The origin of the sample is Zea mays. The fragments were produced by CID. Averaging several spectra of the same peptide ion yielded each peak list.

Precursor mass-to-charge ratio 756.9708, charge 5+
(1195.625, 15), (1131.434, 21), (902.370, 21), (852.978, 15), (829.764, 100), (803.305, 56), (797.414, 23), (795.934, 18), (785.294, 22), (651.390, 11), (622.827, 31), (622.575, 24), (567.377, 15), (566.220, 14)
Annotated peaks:
y5: 567.377
y11++: 651.390
y14++: 795.934
y21++: 1195.625
y21+++: 797.414
y22+++: 829.764
b7: 803.305
b8: 902.370
b10: 1131.434
b10++: 566.220
b7-H2O: 785.294
First choice: EHMGFSNVNDYPPMDTLELSSDHLIENKPLPLK (very likely, 90%)
Explained intensity: 82% | Order taken from the database: E1-N7, N9-D10, P13-L19, S20-D22, H23-K28, P29-K33